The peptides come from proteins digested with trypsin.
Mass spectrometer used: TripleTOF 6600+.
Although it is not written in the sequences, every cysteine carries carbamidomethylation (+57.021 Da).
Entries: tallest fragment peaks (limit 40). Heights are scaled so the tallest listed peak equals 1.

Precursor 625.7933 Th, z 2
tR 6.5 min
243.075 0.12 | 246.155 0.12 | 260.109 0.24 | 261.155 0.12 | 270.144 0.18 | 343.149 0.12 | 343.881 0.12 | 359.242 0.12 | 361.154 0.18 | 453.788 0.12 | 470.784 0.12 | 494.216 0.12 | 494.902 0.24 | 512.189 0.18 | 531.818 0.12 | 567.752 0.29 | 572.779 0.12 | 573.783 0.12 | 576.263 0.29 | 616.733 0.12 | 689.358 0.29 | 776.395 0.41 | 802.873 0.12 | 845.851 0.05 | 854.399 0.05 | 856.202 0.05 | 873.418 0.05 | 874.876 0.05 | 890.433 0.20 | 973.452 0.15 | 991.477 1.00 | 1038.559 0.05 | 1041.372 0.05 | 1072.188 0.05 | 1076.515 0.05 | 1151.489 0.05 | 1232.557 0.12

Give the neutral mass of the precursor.
It is 1249.572 Da, since (m/z − 1.00728) × 2 gives that value.

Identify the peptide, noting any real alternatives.
1. VCTNSSNELAR [0.99]

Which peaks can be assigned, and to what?
m/z 246.155: y2
m/z 359.242: y3
m/z 689.358: y6
m/z 776.395: y7
m/z 890.433: y8
m/z 991.477: y9
m/z 1151.489: y10
m/z 576.263: y10 2+
m/z 260.109: b2
m/z 361.154: b3
m/z 873.418: y8-NH3
m/z 973.452: y9-H2O
m/z 567.752: y10-NH3 2+
m/z 343.149: b3-H2O